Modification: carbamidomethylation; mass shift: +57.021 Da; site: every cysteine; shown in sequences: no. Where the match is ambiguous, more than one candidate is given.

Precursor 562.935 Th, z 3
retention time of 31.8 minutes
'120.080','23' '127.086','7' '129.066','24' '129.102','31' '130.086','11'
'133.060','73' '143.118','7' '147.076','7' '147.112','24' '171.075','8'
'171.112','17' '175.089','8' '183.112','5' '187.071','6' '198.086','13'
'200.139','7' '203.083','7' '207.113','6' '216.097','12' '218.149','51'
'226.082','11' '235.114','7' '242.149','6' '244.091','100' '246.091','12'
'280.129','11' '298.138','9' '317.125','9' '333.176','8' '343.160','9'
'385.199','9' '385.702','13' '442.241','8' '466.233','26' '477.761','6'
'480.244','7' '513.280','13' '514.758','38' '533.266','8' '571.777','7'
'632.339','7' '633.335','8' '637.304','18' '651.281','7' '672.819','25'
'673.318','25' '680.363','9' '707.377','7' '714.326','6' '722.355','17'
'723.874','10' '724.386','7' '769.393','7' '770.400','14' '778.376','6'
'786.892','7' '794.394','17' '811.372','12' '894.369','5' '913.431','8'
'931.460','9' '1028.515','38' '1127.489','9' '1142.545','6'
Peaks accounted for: 147.11 [y1 +K], 218.15 [y2 +A], 333.18 [y3 +D], 480.24 [y4 +F], 680.36 [y6 +TV], 794.39 [y7 +N], 931.46 [y8 +H], 466.23 [y8++], 1028.52 [y9 +P], 514.76 [y9++], 1142.55 [y10 +N], 571.78 [y10++], 637.30 [y11++ +M], 672.82 [y12++ +A], 722.36 [y13++ +V], 244.09 [b2 +N[Deamidated]Q], 343.16 [b3 +V], 129.10 [y1-H2O], 130.09 [y1-NH3], 200.14 [y2-H2O], 226.08 [b2-H2O], 216.10 [a2], 143.12 [internal VA-CO], 171.11 [internal VA], 175.09 [internal AM-CO], 187.07 [internal DA], 203.08 [internal AM], 246.09 [internal MN], 317.13 [internal AMN], 120.08 [F immonium], 673.32 [y12++ 13C]
Peptide: N[Deamidated]QVAMNPHNTVFDAK (prob. 0.85) / NQ[Deamidated]VAMNPHNTVFDAK (prob. 0.15)
Chemical formula: C72H111N21O24S | Source protein: Heat shock protein hsp-1 (hsp-1, P09446) | Residues: 57-71 | Observed mass: 1685.783 Da | Order not fixed by the main ion series: N1-Q2, T10-V11

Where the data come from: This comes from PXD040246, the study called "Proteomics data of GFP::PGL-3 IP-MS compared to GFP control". The sample derives from Caenorhabditis elegans. Sample conditions: material: embryos; treatment: heat stress (26 °C); extract: GFP-Trap immunoprecipitation. Proteolysis was carried out with trypsin. Recorded with HCD fragmentation (instrument: Orbitrap Exploris 480).